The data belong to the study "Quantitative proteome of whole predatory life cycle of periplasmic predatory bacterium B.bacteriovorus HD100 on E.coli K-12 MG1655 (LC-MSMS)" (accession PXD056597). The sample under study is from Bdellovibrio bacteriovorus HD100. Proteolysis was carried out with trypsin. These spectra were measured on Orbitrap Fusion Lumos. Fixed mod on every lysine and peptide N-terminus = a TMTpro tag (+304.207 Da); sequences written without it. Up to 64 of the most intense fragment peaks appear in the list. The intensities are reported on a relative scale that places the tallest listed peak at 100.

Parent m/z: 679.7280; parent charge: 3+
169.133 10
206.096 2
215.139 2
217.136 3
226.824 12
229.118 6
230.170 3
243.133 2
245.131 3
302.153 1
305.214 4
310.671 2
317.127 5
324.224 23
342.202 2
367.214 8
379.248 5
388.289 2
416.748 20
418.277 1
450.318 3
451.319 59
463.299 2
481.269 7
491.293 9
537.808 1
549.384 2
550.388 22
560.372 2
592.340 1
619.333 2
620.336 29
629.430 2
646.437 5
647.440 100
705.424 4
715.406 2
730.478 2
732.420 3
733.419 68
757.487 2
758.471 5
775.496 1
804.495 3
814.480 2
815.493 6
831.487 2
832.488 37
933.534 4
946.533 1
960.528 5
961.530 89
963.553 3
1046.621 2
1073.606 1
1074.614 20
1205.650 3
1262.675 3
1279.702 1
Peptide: WELVELMGQPVK, high, 99%
Modified residues: only the fixed ones
Monoisotopic mass: 2036.1626 Da
Bond coverage: 11 of 11
Protein: DUF306 domain-containing protein (Bd2650, Q6MJW6)
Taxon: Bdellovibrio bacteriovorus
Stretches of unproven order: none
Marked peaks: internal EL-CO 215.139; internal LM-CO 217.136; internal VE 229.118; internal EL 243.133; internal LM 245.131; internal LMG 302.153; tag ion 305.214; internal MGQ 317.127; y3²⁺ 324.224; internal ELV 342.202; y1 451.319; a1 463.299; b1 491.293; y2 550.388; a2 592.340; b2 620.336; y3-H2O 629.430; y3 647.440; a3 705.424; b3-H2O 715.406; b3 733.419; y4-H2O 757.487; y4-NH3 758.471; y4 775.496; a4 804.495; b4-H2O 814.480; y5-NH3 815.493; b4 832.488; a5 933.534; y6-NH3 946.533; b5 961.530; y6 963.553; a6 1046.621; b6 1074.614; b7 1205.650; b8 1262.675